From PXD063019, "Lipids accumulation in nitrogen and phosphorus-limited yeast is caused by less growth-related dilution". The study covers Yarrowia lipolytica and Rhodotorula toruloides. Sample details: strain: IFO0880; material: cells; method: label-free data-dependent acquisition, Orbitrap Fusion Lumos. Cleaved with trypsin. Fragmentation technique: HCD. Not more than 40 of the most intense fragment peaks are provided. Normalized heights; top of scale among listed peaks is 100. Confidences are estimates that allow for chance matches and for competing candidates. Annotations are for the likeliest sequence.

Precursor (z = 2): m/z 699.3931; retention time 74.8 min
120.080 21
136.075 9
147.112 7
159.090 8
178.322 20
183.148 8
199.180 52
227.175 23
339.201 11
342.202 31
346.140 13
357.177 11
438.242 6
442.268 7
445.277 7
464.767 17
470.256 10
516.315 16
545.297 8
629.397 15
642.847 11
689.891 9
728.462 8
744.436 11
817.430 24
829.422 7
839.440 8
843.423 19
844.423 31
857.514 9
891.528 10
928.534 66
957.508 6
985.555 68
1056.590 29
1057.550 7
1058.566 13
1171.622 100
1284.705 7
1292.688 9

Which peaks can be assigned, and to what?
| m/z | ion |
|---|---|
| 147.112 | y1 +K |
| 445.277 | y4 +LNA |
| 516.315 | y5 +A |
| 629.397 | y6 +L |
| 928.534 | y9 +PMA |
| 464.767 | y9²⁺ |
| 985.555 | y10 +G |
| 1056.590 | y11 +A |
| 1171.622 | y12 +D |
| 1284.705 | y13 +L |
| 642.847 | y13²⁺ |
| 227.175 | b2 +IL |
| 342.202 | b3 +D |
| 470.256 | b5 +AG |
| 199.180 | a2 |
| 442.268 | a5 |
| 357.177 | internal LDAG |

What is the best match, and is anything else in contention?
ILDAGPMALALNAK
Certainty: 99%
Lower-ranked matches: none

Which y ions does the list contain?
y1, y4, y5, y6, y9, y10, y11, y12 and y13.

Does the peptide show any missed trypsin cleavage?
No site was missed.

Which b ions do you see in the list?
b2, b3 and b5.